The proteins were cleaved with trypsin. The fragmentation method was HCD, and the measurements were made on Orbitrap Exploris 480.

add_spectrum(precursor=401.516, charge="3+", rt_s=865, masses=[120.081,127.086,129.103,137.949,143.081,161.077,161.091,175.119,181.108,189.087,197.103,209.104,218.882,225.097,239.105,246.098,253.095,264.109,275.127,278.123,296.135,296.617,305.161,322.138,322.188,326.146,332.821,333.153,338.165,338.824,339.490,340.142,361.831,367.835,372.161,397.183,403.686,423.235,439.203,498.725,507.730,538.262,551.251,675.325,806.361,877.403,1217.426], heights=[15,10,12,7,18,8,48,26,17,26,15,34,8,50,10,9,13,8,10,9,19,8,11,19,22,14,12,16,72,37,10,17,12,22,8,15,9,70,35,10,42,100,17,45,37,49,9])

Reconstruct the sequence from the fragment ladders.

The precursor m/z of 401.516 at charge 3+ translates to a neutral mass of 1201.526 Da.

We read the y series from the C-terminus, starting from water plus a proton (19.018):
y1 175.119: +156.101 = R
y2 322.188: +147.069 = F
y3 423.235: +101.047 = T
y4 538.262: +115.027 = D
y5 675.325: +137.063 = H
y6 806.361: +131.036 = M
y7 877.403: +71.042 = A
From the end of the y ladder to the whole peptide (MH+): 325.13 = unidentified residues

Reading the b ions from the N-terminus, with a proton (1.007) as the start:
b2 189.087: +188.080 = a gap that fits G + M, or S + T (order open)
b3 326.146: +137.059 = H
b4 397.183: +71.037 = A

Combined: <188.080>HAMHDTFR. These steps give only the mass of each gap.

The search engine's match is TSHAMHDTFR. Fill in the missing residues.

TS accounts for the 188.080 gap (calc. 188.080).
Calculated mass 1201.530 Da; observed 1201.526 Da.

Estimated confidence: 0.99
Annotated peaks: y4 at 538.26; y5^2 at 338.17; y3 at 423.24; SH internal at 225.10; y7 at 877.40; a2 at 161.09; y5 at 675.33; y8^2 at 507.73; y6 at 806.36; y8^3 at 338.82; y7^2 at 439.20; HA internal at 209.10; y1 at 175.12; b2 at 189.09; y2 at 322.19; y9^3 at 367.84; SHA internal at 296.14; HA-28 internal at 181.11; HAM internal at 340.14; y9^2 at 551.25; SH-28 internal at 197.10; F immonium at 120.08; b4 at 397.18; b3 at 326.15; HD internal at 253.10; y2-17 at 305.16; y8-18^2 at 498.73; y6^2 at 403.69; SHA-18 internal at 278.12